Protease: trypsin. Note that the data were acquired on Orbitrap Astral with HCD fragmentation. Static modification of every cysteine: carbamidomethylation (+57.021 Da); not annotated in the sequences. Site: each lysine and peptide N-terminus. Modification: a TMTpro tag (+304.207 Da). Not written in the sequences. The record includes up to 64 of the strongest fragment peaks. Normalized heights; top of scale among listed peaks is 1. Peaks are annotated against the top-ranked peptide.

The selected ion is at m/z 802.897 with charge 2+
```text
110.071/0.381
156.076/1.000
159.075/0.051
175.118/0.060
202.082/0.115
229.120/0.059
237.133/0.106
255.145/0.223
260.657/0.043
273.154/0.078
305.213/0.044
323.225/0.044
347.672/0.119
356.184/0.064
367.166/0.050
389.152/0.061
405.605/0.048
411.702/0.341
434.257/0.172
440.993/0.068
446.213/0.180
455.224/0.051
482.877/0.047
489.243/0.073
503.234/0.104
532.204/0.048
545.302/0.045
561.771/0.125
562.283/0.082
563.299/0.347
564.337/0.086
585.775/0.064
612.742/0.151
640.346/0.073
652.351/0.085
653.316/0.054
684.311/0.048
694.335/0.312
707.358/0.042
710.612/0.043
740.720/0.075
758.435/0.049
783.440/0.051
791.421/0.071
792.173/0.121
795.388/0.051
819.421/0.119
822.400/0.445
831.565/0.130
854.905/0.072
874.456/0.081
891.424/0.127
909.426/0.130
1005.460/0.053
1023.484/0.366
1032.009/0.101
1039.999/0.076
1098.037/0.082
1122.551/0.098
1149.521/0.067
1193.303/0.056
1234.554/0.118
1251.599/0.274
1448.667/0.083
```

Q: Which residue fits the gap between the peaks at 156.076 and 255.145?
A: The spacing of 99.069 matches valine (V), whose residue mass is 99.068.

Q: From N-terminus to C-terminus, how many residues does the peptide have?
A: 11 amino acid residues.

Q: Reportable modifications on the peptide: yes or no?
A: Modifications to report: none.

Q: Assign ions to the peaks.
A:
156.076,y1
822.400,b4
110.071,immonium H
1023.484,b6
563.299,b2
694.335,b3
1251.599,b8
255.145,y2
434.257,b1
909.426,b5
891.424,b5-H2O
1234.554,b8-NH3
202.082,SN internal
237.133,y2-H2O
1122.551,b7
389.152,EMQ internal
229.120,VE internal
1005.460,b6-H2O
305.213,intact tag

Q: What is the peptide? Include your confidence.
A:
- EEMQSNVEVVH, high, 99%

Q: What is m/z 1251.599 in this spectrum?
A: m/z: 1251.599 | Ion: b8 | Description: the first 8 residues (EEMQSNVE), charge 1+

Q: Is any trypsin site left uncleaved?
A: Zero missed sites.

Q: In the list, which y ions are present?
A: y1 and y2.

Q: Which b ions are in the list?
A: b1, b2, b3, b4, b5, b6, b7 and b8.